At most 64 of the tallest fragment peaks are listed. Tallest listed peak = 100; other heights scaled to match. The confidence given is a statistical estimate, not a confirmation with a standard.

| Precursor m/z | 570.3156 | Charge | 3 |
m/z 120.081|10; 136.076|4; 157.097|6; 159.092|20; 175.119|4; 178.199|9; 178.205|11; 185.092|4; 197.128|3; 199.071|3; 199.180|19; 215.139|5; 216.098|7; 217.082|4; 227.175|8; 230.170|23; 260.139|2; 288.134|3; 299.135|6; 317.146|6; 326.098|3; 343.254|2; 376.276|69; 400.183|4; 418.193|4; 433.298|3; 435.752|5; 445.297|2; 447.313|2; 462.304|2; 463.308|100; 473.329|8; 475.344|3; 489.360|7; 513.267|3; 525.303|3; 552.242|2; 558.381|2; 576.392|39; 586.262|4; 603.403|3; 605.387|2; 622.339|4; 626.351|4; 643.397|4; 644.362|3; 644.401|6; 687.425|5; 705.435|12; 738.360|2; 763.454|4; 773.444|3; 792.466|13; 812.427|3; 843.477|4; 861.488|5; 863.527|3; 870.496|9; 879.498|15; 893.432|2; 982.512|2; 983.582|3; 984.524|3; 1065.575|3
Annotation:
m/z 376.276: y1 +K(tmt)
m/z 463.308: y2 +S
m/z 576.392: y3 +L
m/z 705.435: y4 +E
m/z 792.466: y5 +S
m/z 879.498: y6 +S
m/z 1065.575: y7 +W
m/z 227.175: b2 +IL
m/z 644.362: b6
m/z 445.297: y2-H2O
m/z 558.381: y3-H2O
m/z 687.425: y4-H2O
m/z 861.488: y6-H2O
m/z 525.303: b5-H2O
m/z 626.351: b6-H2O
m/z 812.427: b7-H2O
m/z 199.180: a2
m/z 197.128: internal LT-H2O
m/z 199.071: internal SE-H2O
m/z 215.139: internal LT
m/z 216.098: internal TN
m/z 217.082: internal SE
m/z 260.139: internal TW-CO
m/z 288.134: internal TW
m/z 299.135: internal TTN-H2O
m/z 317.146: internal TTN
m/z 418.193: internal TTNT
m/z 159.092: immonium W
m/z 230.170: cleaved tag
Potential peptides:
  ILTTNTWSSELSK(tmt) - high
Explained intensity: 72%
Backbone bonds with an ion: 8 of 12
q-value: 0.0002
Protein: UDP-glucose 6-dehydrogenase (Ugdh, O70475)
Position in protein: 208-220
Species: Mus musculus
Precursor neutral mass: 1707.925 Da

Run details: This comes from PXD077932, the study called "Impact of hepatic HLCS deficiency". The sample originates from Mus musculus. Experimental condition: run type: fraction series; material: liver; genotype: Hlcs floxed; time: 24 h fasted; tmt mix: eGFP-injected control and iCre-injected Hlcs liver knockout; fraction: 2. Peptides were produced with trypsin as the protease. Peptides were fragmented with HCD and the spectra were recorded on Orbitrap Fusion Lumos.